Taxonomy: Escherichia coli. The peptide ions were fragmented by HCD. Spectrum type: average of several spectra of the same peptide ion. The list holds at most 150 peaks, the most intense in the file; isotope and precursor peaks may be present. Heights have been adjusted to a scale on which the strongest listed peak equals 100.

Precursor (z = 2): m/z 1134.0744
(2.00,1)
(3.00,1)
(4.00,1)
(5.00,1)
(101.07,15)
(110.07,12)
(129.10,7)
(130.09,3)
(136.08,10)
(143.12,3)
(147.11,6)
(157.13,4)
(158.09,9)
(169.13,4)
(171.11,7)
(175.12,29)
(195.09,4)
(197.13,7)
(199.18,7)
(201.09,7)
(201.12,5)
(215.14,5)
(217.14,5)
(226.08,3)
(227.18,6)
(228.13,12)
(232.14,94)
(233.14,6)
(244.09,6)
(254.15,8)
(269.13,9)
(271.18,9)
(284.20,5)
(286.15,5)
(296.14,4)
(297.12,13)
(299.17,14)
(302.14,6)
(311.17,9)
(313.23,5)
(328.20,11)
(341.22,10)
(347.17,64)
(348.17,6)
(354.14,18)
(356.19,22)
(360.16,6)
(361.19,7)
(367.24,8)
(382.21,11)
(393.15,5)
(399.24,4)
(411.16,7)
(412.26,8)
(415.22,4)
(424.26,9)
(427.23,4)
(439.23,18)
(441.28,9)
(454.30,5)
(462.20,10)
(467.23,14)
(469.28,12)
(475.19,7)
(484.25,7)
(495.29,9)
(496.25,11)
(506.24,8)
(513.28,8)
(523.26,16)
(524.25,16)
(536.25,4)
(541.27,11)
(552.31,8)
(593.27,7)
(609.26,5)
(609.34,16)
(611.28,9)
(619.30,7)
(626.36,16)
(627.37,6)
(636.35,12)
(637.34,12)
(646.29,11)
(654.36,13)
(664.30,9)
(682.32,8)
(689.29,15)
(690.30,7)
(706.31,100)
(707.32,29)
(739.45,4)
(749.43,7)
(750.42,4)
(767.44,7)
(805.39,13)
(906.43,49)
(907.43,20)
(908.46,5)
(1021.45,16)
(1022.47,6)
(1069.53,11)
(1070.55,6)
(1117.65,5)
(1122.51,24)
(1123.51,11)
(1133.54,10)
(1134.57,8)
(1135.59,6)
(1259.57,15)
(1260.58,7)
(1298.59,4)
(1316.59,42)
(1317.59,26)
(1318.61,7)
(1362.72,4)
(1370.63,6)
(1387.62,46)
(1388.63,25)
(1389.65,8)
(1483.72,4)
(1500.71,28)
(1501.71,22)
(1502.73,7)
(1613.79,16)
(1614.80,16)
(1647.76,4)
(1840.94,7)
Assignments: Imm-Q at 101.07; Imm-H at 110.07; a2 at 143.12; y1-NH3 at 158.09; VP-CO internal at 169.13; b2 at 171.11; y1 at 175.12; GH internal at 195.09; VP internal at 197.13; LL-CO internal at 199.18; TV internal at 201.12; LL internal at 227.18; GGL internal at 228.13; y2 at 232.14; y2 isotope at 233.14; a3 at 271.18; GLL internal at 284.20; GHT internal at 296.14; b3 at 299.17; a4 at 328.20; GGLL internal at 341.22; y3 at 347.17; y3 isotope at 348.17; HTD internal at 354.14; b4 at 356.19; PFD internal at 360.16; a5 at 399.24; GHTD internal at 411.16; b5 at 427.23; y4 at 462.20; b6-NH3 at 467.23; PFDD internal at 475.19; b6 at 484.25; a7 at 513.28; b7-H2O at 523.26; b7-NH3 at 524.25; b7 at 541.27; y5 at 609.26; a8 at 626.36; a8 isotope at 627.37; b8-H2O at 636.35; b8-NH3 at 637.34; b8 at 654.36; y6-NH3 at 689.29; y6-NH3 isotope at 690.30; y6 at 706.31; y6 isotope at 707.32; a9 at 739.45; b9-H2O at 749.43; b9-NH3 at 750.42; b9 at 767.44; y7 at 805.39; y8 at 906.43; y8 isotope at 907.43; y9 at 1021.45; y10 at 1122.51; y10 isotope at 1123.51; y11 at 1259.57; y11 isotope at 1260.58; y12-H2O at 1298.59; y12 at 1316.59; y12 isotope at 1317.59; y12 2nd isotope at 1318.61; y13 at 1387.62; y13 isotope at 1388.63; y13 2nd isotope at 1389.65; y14 at 1500.71; y14 isotope at 1501.71; y14 2nd isotope at 1502.73; y15 at 1613.79; y15 isotope at 1614.80
Best hit: IGQGAGGLLLAGHTDTVPFDDGR
Confidence in the match: near certain
Modified residues: none
Chemical formula: C98H155N29O33
Share of listed intensity explained: 74%
Bond coverage: 21 of 22
Protein: Acetylornithine deacetylase (argE, P23908)
Organism: Escherichia coli